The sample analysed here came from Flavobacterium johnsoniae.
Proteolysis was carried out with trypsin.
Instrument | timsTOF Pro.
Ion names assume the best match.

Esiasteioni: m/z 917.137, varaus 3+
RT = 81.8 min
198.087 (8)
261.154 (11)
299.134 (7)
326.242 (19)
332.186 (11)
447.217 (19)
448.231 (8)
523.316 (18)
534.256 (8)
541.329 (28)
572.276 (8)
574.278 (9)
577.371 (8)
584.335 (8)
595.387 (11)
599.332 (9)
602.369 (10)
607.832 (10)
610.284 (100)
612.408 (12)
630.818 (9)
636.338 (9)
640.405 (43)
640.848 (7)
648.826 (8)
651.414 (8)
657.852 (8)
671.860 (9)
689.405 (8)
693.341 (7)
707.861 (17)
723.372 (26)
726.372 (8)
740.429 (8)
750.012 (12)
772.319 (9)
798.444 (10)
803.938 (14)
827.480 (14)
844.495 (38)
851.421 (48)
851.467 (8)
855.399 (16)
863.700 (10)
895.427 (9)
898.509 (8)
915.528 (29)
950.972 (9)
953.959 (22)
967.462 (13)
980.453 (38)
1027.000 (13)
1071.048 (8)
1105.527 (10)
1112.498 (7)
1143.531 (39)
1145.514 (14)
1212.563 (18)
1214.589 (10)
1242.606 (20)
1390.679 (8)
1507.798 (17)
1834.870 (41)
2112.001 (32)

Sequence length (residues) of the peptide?
Its length is 24 residues.

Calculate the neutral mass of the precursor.
2748.389 Da. Working: subtract the proton mass 1.00728 from the m/z, then multiply by 3.

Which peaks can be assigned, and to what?
mz,ion
261.154,y2
447.217,y4
610.284,y5
723.372,y6
851.421,y7
980.453,y8
1143.531,y9
572.276,y9^2+
1242.606,y10
1834.870,y15
1027.000,y17^2+
1212.563,y21^2+
326.242,b3
541.329,b5
640.405,b6
844.495,b8
915.528,b9
1507.798,b14
523.316,b5-18
827.480,b8-17
898.509,b9-17
612.408,a6
299.134,PNS internal
534.256,YEQL internal

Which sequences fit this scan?
1. VLINTVGFAPNSFFVYEQLYDANK [0.99]